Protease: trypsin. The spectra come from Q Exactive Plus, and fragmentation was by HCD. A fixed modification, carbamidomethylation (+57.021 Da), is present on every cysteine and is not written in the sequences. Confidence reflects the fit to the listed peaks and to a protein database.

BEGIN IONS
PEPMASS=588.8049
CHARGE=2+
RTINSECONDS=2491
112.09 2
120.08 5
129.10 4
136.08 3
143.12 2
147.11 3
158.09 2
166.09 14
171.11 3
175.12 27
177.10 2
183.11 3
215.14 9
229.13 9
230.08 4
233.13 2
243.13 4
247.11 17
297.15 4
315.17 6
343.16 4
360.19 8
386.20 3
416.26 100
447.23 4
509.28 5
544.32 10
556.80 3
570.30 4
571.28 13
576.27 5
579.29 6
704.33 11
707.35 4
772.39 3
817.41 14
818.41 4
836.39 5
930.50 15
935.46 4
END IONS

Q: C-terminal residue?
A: Arginine, R.

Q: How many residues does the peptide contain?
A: It contains 10 residues.

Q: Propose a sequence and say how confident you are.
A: {"VM[Oxidation]ILQESANR": 0.99}

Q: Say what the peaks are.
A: 112.09 -> imm R-17; 158.09 -> y1-17; 175.12 -> y1; 183.11 -> b2-64; 247.11 -> b2; 360.19 -> b3; 447.23 -> y4; 556.80 -> prec-64^2; 576.27 -> y5; 704.33 -> y6; 817.41 -> b7; 930.50 -> y8
Probable co-eluting peptide: EIVEQGLM[Oxidation]SR, charge 2, m/z 589.30; its peaks: 243.13 -> b2; 579.29 -> y5; 707.35 -> y6; 836.39 -> y7; 935.46 -> y8